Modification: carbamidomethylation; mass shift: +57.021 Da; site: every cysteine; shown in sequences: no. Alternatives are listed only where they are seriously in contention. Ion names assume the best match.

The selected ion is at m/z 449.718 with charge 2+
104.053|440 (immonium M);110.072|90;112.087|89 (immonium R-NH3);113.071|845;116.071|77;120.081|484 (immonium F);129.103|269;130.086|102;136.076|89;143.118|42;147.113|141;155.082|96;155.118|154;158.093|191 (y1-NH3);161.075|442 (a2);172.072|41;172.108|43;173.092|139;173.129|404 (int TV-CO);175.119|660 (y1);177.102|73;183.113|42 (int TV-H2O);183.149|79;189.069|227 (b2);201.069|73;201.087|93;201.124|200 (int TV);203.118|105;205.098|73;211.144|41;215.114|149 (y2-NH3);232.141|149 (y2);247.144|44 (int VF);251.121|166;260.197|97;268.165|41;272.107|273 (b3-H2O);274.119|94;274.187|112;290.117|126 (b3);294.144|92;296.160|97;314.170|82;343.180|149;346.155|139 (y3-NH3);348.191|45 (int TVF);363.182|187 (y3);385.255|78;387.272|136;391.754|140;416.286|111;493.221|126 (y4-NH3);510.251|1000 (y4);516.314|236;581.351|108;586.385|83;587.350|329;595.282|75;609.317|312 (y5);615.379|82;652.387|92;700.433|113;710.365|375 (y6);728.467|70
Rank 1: GMTVFMGR
Estimated confidence: 99%
Other candidates: none close
PTMs: none
Formula: C38H63N11O10S2
Share of listed intensity explained: 54%
Taxon: Neurospora crassa
Observed mass: 897.421 Da

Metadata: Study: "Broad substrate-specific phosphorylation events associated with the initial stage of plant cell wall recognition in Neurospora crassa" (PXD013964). Sampled organism(s): Neurospora crassa. Experimental condition: strain: FGSC 2489; genotype: wild type; medium: Vogel's salts, pre-grown on 2% sucrose; treatment: D-galacturonic acid + L-rhamnose; dose: 1 mM each; time: 2 minute. Peptides were produced with trypsin as the protease. The peptides were measured on Q Exactive.